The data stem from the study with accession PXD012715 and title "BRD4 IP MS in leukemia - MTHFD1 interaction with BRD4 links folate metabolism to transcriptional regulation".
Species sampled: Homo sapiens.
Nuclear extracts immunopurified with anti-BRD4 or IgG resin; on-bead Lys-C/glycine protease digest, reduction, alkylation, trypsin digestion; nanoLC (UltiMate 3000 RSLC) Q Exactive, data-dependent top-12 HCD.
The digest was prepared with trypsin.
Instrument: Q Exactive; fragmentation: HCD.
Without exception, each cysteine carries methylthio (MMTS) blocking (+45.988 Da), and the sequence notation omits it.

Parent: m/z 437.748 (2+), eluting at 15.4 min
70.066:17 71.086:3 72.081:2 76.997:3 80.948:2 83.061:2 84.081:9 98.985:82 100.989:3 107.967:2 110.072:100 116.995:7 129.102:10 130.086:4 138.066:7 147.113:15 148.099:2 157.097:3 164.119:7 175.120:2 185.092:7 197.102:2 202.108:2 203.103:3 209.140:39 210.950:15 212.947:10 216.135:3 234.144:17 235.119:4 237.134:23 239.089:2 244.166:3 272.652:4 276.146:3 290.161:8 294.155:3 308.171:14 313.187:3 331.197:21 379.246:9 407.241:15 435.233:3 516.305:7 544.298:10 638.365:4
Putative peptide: HVGIHPSK (99%)
PTMs: none; Theoretical neutral mass: 873.4821 Da; Share of listed intensity explained: 67%; Bonds covered: 6 of 7; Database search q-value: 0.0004; Neutral mass: 873.481 Da; Termini: one end was not made by the enzyme; Order not shown by the fragments: H1-V2
Assignments: 110.072 = imm(H), 209.140 = a2+, 237.134 = b2+, 331.197 = y3+, 70.066 = imm(P), 234.144 = y2+, 147.113 = y1+, 407.241 = b4+, 308.171 = int. GIH, 544.298 = b5+, 129.102 = y1-H2O+, 379.246 = a4+, 84.081 = imm(K-NH3), 185.092 = int. PS, 516.305 = a5+, 235.119 = int. HP, 272.652 = b5++, 130.086 = y1-NH3+, 638.365 = y6+, 276.146 = b3-H2O+, 157.097 = int. VG, 313.187 = y3-H2O+, 294.155 = b3+, 216.135 = y2-H2O+, 435.233 = int. IHPS, 72.081 = imm(V)